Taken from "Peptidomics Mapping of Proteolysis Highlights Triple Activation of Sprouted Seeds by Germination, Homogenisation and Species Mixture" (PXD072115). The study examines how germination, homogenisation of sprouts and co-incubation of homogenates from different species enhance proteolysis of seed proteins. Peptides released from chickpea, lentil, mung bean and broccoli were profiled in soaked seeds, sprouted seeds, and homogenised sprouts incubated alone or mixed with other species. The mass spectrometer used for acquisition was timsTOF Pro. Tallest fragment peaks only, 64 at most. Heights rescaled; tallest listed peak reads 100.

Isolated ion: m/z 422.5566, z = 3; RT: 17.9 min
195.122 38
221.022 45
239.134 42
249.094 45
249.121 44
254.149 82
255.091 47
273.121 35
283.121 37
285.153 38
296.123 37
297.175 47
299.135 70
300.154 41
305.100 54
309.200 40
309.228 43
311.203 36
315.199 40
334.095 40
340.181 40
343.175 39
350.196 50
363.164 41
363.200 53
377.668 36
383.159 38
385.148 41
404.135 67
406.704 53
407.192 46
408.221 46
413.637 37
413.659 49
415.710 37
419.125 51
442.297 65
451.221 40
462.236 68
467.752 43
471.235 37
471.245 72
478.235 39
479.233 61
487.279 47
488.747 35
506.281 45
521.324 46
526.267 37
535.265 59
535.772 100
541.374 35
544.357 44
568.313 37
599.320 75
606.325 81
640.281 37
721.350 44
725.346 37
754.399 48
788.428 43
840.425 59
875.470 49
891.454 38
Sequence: PVGATSFKEAMK
How sure: 0.99
Molecular formula: C56H92N14O17S | Cleavages seen: 6 of 11 | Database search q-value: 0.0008 | Protein match: phosphopyruvate hydratase (LOC101497047, A0A3Q7XWI9) | Location: 177-188 | Peptide ends: one end was not made by the enzyme | Order not fixed by the main ion series: P1-V2, S6-F7, E9-K12
What each peak is:
254.149	b3
408.221	b5-18
462.236	y8-18^2
471.245	y8^2
478.235	y4
526.267	y10-18^2
535.265	y10^2
606.325	y5
788.428	b8
840.425	y7